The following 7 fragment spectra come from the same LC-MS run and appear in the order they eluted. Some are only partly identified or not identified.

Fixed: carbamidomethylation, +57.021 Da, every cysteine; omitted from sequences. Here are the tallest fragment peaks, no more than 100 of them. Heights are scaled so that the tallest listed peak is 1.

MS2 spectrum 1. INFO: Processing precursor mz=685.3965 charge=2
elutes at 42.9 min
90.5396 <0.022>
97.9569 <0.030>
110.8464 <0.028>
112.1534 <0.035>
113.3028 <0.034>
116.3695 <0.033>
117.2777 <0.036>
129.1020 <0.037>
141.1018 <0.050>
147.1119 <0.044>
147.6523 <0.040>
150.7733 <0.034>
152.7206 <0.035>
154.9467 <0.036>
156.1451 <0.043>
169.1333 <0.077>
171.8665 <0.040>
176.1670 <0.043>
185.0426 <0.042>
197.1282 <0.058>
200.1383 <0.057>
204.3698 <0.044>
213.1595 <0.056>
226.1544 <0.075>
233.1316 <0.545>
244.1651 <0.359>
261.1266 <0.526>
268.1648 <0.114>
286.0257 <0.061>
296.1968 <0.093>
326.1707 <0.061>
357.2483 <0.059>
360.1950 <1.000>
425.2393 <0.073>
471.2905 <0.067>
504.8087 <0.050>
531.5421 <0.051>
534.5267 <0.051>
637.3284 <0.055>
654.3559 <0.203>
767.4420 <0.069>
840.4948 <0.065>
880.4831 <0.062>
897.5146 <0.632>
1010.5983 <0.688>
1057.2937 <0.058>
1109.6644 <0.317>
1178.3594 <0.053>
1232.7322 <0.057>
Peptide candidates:
1. M[+15.9949]LVLGQQLNLPK 0.99
Ion assignments: [(360.1950, "b3+"), (1010.5983, "y9+"), (897.5146, "y8+"), (233.1316, "a2+"), (261.1266, "b2+"), (244.1651, "y2+"), (1109.6644, "y10+"), (296.1968, "b3-CH4SO+"), (226.1544, "y2-H2O+"), (471.2905, "y4+"), (840.4948, "y7+"), (880.4831, "y8-NH3+"), (357.2483, "y3+"), (197.1282, "b2-CH4SO+"), (213.1595, "int LV"), (147.1119, "y1+"), (129.1020, "y1-H2O+")]

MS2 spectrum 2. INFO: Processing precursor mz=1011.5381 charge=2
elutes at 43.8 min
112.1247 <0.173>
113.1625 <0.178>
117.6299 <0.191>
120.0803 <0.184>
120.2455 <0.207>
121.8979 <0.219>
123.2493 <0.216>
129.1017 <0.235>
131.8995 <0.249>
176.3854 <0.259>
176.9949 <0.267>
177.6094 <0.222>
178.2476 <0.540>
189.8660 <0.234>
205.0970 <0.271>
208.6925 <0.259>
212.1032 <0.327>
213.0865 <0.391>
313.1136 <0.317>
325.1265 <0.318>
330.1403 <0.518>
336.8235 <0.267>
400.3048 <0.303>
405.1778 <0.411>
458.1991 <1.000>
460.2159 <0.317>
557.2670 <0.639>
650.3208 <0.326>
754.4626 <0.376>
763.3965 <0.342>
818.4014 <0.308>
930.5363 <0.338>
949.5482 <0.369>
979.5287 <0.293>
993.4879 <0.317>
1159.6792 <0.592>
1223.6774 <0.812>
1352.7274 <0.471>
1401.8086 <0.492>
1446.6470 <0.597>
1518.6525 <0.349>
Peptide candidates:
1. NSQQVIEPLHILAGVM[+15.9949]EK 0.90
Ion assignments: [(458.1991, "b4+"), (1223.6774, "y11+"), (557.2670, "b5+"), (1159.6792, "y11-CH4SO+"), (330.1403, "b3+"), (1401.8086, "y13-CH4SO+"), (1352.7274, "y12+"), (405.1778, "y3-H2O+"), (949.5482, "y9-CH4SO+"), (763.3965, "y7+"), (650.3208, "y6+"), (313.1136, "b3-NH3+"), (129.1017, "y1-H2O+")]

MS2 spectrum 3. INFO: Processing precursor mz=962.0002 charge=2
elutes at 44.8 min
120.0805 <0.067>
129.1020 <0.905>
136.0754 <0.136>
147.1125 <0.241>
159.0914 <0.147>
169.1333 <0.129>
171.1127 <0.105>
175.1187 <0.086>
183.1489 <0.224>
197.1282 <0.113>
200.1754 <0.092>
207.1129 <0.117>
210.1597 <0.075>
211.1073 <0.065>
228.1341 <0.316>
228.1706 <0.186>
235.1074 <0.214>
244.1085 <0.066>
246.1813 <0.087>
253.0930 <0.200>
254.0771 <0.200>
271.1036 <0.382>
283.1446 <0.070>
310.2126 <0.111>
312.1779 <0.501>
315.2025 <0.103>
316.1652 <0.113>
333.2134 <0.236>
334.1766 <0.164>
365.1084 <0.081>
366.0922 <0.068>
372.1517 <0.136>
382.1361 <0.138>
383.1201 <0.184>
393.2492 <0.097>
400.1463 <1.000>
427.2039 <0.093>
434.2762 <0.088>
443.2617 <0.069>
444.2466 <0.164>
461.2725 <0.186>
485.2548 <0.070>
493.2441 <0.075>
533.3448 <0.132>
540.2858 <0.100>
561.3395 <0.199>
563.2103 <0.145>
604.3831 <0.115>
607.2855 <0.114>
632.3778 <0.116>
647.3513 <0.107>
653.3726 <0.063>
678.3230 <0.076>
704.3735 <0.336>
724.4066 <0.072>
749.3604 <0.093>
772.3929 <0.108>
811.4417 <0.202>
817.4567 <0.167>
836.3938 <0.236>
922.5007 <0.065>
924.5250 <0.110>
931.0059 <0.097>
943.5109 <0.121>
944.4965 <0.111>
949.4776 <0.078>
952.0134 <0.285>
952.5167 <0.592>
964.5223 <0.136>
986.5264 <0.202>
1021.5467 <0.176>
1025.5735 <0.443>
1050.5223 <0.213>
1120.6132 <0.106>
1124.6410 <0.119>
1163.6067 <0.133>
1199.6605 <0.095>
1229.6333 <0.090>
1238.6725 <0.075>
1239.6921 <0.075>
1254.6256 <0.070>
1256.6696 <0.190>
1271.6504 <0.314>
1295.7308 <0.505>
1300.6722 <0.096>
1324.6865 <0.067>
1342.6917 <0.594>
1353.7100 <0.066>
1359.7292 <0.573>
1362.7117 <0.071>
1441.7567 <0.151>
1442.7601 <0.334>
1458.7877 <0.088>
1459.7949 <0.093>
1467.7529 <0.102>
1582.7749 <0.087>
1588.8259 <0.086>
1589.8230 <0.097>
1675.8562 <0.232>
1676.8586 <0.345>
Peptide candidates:
1. INIDNDNVTLSAIIDHR 0.90
Ion assignments: [(312.1779, "y2+"), (1025.5735, "y9+"), (228.1341, "b2+"), (811.4417, "y7+"), (1124.6410, "y10+"), (924.5250, "y8+"), (1467.7529, "y13+"), (540.2858, "y4+"), (427.2039, "y3+"), (1582.7749, "y14+"), (175.1187, "y1+"), (1238.6725, "y11+"), (724.4066, "y6+"), (1353.7100, "y12+"), (211.1073, "b2-NH3+"), (653.3726, "y5+")]

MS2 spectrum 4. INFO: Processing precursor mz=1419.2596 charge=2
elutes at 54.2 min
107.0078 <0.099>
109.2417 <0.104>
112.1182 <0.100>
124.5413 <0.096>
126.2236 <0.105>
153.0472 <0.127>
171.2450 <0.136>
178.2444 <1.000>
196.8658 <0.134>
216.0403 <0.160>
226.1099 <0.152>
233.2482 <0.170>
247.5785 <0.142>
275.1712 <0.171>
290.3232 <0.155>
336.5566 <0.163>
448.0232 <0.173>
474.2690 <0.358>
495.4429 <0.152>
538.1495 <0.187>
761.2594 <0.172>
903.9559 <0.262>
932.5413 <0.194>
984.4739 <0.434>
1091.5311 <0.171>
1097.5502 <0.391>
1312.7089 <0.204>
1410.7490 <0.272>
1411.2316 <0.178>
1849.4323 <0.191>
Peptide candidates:
1. VDAQADRIDIPAEALGNGVFIVVAQGAK 0.60
Ion assignments: [(984.4739, "b9+"), (1097.5502, "b10+"), (474.2690, "y5+"), (1410.7490, "precursor-NH3++"), (903.9559, "b18++"), (932.5413, "y9+"), (275.1712, "y3+")]

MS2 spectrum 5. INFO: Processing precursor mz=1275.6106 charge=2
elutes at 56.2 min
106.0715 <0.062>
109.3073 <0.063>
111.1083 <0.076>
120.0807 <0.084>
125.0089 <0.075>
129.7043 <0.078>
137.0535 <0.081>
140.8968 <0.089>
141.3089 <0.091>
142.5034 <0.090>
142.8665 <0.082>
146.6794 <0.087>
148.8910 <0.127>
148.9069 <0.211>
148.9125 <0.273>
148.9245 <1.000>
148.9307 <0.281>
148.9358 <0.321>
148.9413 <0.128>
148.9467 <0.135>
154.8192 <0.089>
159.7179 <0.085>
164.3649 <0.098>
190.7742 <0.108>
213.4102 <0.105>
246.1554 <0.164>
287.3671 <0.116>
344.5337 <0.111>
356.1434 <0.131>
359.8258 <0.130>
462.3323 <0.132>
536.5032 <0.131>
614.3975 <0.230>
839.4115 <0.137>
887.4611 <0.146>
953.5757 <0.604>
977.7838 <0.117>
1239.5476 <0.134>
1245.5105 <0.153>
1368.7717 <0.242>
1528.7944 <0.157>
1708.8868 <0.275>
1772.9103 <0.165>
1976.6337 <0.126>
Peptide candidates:
1. GETDFIDPM[+15.9949]CGSGTLPIEAALIAR 0.90
Ion assignments: [(953.5757, "y9+"), (1368.7717, "y14+"), (614.3975, "y6+"), (1772.9103, "y17+"), (246.1554, "y2+"), (1528.7944, "y15+"), (120.0807, "Imm-F")]

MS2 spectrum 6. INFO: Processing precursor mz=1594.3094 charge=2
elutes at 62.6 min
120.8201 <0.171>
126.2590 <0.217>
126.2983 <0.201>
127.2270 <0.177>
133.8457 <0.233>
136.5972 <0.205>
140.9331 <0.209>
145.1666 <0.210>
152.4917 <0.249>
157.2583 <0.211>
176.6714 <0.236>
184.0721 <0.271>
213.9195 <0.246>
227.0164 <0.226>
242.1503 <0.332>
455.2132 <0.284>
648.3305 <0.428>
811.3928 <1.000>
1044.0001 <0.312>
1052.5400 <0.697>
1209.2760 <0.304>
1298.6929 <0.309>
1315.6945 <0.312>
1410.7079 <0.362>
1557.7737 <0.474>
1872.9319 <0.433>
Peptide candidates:
1. IGLAAGLEAEYQVSDIFSLSAGAIYSQQGTK 0.60
Ion assignments: [(811.3928, "y7+"), (1052.5400, "y10+"), (1557.7737, "y15+"), (1872.9319, "y18+"), (648.3305, "y6+"), (1410.7079, "y14+"), (242.1503, "int GLA"), (1315.6945, "b13+")]

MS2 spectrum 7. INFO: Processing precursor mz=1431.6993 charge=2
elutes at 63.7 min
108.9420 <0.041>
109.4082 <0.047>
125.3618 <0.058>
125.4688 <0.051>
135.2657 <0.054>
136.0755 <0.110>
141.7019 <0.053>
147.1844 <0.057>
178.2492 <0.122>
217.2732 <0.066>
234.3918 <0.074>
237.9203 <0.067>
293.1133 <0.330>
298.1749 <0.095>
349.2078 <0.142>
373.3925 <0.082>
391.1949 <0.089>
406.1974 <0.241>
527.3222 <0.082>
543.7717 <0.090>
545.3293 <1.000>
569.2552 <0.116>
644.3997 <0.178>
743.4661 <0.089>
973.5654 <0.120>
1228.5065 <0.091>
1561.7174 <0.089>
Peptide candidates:
1. YEIYVQAWDAAETYADMVVVPVTTK 0.90
Ion assignments: [(545.3293, "y5+"), (293.1133, "b2+"), (406.1974, "b3+"), (644.3997, "y6+"), (349.2078, "y3+"), (569.2552, "b4+"), (136.0755, "Imm-Y"), (298.1749, "int PVT"), (743.4661, "y7+"), (391.1949, "int YVQ"), (527.3222, "y5-H2O+")]

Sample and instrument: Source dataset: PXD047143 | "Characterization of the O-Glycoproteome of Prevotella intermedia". The material is from Prevotella intermedia ATCC 25611 = DSM 20706. Digest: trypsin. Spectra were acquired on Orbitrap Fusion Lumos.